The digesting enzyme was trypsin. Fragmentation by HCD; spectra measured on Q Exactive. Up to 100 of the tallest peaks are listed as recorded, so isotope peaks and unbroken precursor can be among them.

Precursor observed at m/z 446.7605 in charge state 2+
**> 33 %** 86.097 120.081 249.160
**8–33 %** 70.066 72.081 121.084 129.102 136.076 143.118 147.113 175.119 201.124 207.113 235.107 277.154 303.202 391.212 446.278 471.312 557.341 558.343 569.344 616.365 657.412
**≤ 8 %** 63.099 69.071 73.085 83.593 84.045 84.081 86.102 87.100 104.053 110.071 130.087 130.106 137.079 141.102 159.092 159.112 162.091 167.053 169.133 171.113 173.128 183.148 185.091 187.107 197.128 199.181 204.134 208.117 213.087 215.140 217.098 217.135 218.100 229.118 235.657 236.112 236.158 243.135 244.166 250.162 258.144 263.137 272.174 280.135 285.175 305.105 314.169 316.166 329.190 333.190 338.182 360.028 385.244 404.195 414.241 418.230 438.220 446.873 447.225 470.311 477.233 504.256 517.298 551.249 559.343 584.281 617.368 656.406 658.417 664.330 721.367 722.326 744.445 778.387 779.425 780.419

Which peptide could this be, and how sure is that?
#1 IYVVDVGK	very strong

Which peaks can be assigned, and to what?
imm. V 72.081
imm. V 13C 73.085
imm. K-NH3 84.081
imm. L/I 86.097
imm. L/I 13C 87.100
y1-H2O 129.102
y1-NH3 130.087
y1-H2O 13C 130.106
imm. Y 136.076
imm. Y 13C 137.079
y1 147.113
y2-NH3 187.107
y2 204.134
a2 249.160
a2 13C 250.162
b2 277.154
y3 303.202
int(VVD) 314.169
y4 418.230
int(YVVD) 477.233
y5 517.298
y6 616.365
y6 13C 617.368
y7 779.425

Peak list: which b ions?
b2.

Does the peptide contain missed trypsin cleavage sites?
There are none.